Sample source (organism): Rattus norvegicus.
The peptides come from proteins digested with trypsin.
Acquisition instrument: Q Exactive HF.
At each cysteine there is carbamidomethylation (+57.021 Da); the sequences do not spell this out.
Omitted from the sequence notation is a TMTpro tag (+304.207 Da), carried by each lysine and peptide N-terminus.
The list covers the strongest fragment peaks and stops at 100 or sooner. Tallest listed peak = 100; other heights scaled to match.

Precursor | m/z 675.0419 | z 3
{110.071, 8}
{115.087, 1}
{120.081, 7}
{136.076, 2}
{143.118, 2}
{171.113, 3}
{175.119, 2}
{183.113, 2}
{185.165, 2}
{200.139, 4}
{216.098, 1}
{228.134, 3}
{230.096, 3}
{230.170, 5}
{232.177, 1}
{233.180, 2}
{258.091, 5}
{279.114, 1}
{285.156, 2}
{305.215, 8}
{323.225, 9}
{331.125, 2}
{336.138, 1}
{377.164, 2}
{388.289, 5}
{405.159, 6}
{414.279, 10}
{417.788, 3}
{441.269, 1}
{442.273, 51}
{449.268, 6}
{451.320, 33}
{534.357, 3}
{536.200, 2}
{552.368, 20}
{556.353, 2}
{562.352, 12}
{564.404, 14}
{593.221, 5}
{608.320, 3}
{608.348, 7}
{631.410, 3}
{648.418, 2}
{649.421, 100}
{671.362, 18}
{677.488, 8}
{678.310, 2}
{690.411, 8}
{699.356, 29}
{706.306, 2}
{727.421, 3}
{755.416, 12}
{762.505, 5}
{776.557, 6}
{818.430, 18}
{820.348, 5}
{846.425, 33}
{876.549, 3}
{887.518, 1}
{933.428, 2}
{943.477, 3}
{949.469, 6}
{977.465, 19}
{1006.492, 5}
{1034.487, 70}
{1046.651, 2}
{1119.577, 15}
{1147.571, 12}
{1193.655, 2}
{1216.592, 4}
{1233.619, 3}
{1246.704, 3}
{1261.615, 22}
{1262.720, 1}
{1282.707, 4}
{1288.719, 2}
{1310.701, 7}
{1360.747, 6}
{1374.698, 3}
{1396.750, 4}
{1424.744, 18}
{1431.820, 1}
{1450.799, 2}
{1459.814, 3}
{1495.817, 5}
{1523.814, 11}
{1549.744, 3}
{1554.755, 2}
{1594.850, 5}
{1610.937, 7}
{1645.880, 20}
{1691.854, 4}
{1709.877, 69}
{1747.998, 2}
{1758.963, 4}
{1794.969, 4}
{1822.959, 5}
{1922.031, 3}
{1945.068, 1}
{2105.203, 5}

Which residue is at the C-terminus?
Lysine (K).

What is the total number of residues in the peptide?
12 amino acid residues.

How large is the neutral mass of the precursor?
Applying (m/z − 1.00728) × 3 yields 2022.104 Da.

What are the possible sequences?
HPCFMGINIPTK
How sure: 99%
Competing matches: none in contention

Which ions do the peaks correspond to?
| m/z | ion |
|---|---|
| 110.071 | imm H |
| 120.081 | imm F |
| 143.118 | internal GI-CO |
| 171.113 | internal GI |
| 200.139 | internal IN-CO |
| 228.134 | internal IN |
| 230.096 | internal PC-CO |
| 258.091 | internal PC |
| 279.114 | internal FM |
| 285.156 | internal GIN |
| 305.215 | cleaved tag |
| 336.138 | internal FMG |
| 405.159 | internal PCF |
| 414.279 | a1+ |
| 442.273 | b1+ |
| 451.320 | y1+ |
| 534.357 | y2-H2O+ |
| 536.200 | internal PCFM |
| 552.368 | y2+ |
| 593.221 | internal PCFMG |
| 631.410 | y3-H2O+ |
| 649.421 | y3+ |
| 671.362 | a3+ |
| 699.356 | b3+ |
| 706.306 | internal PCFMGI |
| 762.505 | y4+ |
| 818.430 | a4+ |
| 846.425 | b4+ |
| 876.549 | y5+ |
| 949.469 | a5+ |
| 977.465 | b5+ |
| 1006.492 | a6+ |
| 1034.487 | b6+ |
| 1046.651 | y7+ |
| 1119.577 | a7+ |
| 1147.571 | b7+ |
| 1233.619 | a8+ |
| 1261.615 | b8+ |
| 1374.698 | b9+ |

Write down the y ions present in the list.
y1, y2, y3, y4, y5 and y7.

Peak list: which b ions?
b1, b3, b4, b5, b6, b7, b8 and b9.

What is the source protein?
Amidophosphoribosyltransferase (Ppat, P35433), residues 424 to 435.